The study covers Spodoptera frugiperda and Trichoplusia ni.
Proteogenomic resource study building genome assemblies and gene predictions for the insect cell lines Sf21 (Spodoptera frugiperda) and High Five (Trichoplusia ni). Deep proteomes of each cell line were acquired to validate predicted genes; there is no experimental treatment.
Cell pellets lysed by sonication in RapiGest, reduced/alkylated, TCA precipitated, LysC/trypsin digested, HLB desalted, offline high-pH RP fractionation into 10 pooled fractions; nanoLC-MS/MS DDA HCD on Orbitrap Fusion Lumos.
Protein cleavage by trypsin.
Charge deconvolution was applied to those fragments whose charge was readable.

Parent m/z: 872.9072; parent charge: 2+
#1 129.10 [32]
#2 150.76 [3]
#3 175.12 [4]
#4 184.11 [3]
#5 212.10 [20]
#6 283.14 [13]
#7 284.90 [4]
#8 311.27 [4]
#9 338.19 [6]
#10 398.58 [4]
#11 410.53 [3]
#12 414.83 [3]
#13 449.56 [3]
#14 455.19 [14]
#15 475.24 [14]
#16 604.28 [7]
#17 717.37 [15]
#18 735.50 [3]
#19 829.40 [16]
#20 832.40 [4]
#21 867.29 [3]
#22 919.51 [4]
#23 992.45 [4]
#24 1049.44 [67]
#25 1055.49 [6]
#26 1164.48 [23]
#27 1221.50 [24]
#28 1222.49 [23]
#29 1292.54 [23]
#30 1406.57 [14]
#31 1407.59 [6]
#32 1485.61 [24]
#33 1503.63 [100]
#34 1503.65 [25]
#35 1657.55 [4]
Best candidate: LKPNAGN(deam)GC(cam)DLEHYR
Estimated confidence: firm, 99%
PTMs: deamidation on N7 and carbamidomethylation on C9; Calculated monoisotopic mass: 1743.7999 Da; Intensity explained: 72%; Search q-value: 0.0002; Protein: Nuclear migration protein nudC (LOC113494922, A0A7E5VLS0); Position in protein: 157-171; Taxon: Trichoplusia ni; Stretches of unproven order: L1-K2, G8-C9
Marked peaks: 175.12: y_1 | 184.11: int PN-28 | 212.10: int PN | 283.14: int PNA | 338.19: y_2 | 455.19: int PNAGN(deam) | 475.24: y_3 | 604.28: y_4 | 717.37: y_5 | 832.40: y_6 | 1049.44: y_8 | 1164.48: y_9 | 1221.50: y_10 | 1292.54: y_11 | 1406.57: y_12 | 1485.61: y_13-18 | 1503.63: y_13